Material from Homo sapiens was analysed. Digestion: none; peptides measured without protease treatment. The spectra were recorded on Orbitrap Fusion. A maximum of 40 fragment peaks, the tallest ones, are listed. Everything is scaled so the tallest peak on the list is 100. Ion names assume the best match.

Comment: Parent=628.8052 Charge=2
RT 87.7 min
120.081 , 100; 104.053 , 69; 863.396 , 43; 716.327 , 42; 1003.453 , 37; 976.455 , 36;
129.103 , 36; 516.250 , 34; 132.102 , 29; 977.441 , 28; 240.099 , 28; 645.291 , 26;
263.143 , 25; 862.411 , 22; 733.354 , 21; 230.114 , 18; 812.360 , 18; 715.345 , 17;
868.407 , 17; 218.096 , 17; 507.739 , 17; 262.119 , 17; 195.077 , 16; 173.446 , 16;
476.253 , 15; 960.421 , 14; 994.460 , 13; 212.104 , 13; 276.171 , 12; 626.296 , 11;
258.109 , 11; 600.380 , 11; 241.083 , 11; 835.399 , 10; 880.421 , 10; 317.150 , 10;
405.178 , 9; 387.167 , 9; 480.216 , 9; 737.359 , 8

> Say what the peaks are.
104.053 imm. M
120.081 imm. F
132.102 y1
230.114 a2
240.099 b2-H2O
241.083 b2-NH3
258.109 b2
262.119 int FN
263.143 y2
276.171 int FK
387.167 b3-H2O
405.178 b3
476.253 int FKEA
516.250 b4-NH3
645.291 b5-NH3
715.345 b6-H2O
716.327 b6-NH3
733.354 b6
835.399 y7-NH3
862.411 b7-H2O
863.396 b7-NH3
880.421 b7
976.455 b8-H2O
977.441 b8-NH3
994.460 b8

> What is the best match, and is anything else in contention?
QEFKEAFNMI - 0.99

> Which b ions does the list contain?
b2, b3, b6, b7 and b8.

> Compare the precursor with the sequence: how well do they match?
From the calculated m/z, 628.8026, an error of +4.1 ppm follows.

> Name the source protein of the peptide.
Myosin regulatory light polypeptide 9 (MYL9, P24844), residues 32 to 41 (other genes whose proteins hold it: 2).

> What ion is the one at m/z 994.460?
m/z: 994.460 | Ion: b8 | Description: the first 8 residues (QEFKEAFN), charge 1+